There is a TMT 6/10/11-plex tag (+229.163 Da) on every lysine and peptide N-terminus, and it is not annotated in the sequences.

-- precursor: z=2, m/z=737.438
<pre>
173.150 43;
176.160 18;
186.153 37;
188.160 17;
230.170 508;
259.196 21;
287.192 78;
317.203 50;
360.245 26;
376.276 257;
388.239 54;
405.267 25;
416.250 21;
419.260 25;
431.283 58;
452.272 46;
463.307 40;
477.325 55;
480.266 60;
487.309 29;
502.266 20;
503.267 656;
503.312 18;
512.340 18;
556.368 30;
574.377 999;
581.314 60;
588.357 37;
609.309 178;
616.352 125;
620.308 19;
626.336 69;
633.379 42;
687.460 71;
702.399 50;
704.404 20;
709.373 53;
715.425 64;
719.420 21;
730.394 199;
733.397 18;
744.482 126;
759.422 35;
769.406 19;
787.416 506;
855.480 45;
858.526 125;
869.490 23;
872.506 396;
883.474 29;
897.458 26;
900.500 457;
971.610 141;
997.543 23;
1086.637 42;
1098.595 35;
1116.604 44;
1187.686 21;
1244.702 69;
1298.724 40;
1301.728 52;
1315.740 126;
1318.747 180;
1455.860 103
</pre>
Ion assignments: [(230.170, "whole tag"), (259.196, "a1"), (287.192, "b1"), (360.245, "a2"), (376.276, "y1"), (388.239, "b2"), (477.325, "y2"), (503.267, "b3"), (556.368, "y3-H2O"), (574.377, "y3"), (588.357, "a4"), (616.352, "b4"), (687.460, "y4"), (702.399, "a5"), (730.394, "b5"), (744.482, "y5"), (759.422, "a6"), (769.406, "b6-H2O"), (787.416, "b6"), (858.526, "y6"), (872.506, "a7"), (883.474, "b7-NH3"), (900.500, "b7"), (971.610, "y7"), (1086.637, "y8"), (1098.595, "b9"), (1187.686, "y9")]
Top candidate: GTDINGLPTK
Confidence: 0.99
Modifications: only the fixed ones
Chemical formula: C59[13C]8H114N14[15N]2O20
Monoisotopic mass: 1472.8604 Da
Intensity explained: 74%
Bonds covered: 9 of 9
Order not fixed by the main ion series: none

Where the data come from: Sample organism: Canis lupus familiaris. The sample: strain: MDCK-II. The peptides result from digestion with trypsin. Instrument | Orbitrap Fusion Lumos.